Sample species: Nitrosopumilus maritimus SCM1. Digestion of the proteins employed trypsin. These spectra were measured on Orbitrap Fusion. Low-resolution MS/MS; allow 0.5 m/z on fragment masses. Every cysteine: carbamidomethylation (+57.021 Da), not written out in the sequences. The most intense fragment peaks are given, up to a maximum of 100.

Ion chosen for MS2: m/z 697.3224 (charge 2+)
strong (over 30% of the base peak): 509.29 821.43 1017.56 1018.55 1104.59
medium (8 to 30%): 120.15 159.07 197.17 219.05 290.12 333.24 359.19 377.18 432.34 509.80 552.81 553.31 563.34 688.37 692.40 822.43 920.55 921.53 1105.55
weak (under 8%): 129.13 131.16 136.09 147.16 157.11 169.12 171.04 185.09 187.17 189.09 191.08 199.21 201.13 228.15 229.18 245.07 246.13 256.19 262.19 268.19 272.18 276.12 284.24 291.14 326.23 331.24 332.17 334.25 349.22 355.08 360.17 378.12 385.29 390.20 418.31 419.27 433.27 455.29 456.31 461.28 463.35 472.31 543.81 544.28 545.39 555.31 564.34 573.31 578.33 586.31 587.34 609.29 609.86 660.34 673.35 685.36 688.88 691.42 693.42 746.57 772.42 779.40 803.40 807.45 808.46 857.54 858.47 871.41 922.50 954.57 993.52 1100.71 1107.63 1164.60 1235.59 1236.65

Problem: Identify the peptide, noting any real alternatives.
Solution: TGMSPVEEMVGEK (very strong)

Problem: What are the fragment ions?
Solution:
* 1017.56 = y9
* 1018.55 = y9 iso1
* 1104.59 = y10
* 509.29 = y9²⁺
* 821.43 = y7
* 920.55 = y8
* 1105.55 = y10 iso1
* 359.19 = b4-H2O
* 290.12 = b3
* 333.24 = y3
* 552.81 = y10²⁺
* 377.18 = b4
* 921.53 = y8 iso1
* 692.40 = y6
* 159.07 = b2
* 822.43 = y7 iso1
* 688.37 = prec-H2O²⁺
* 563.34 = y5
* 432.34 = y4
* 147.16 = y1
* 129.13 = y1-H2O
* 276.12 = y2
* 349.22 = a4
* 131.16 = a2
* 693.42 = y6 iso1
* 1235.59 = y11
* 360.17 = b4-H2O iso1
* 272.18 = b3-H2O
* 564.34 = y5 iso1
* 573.31 = b6
* 378.12 = b4 iso1
* 262.19 = a3
* 1236.65 = y11 iso1
* 555.31 = b6-H2O
* 433.27 = y4 iso1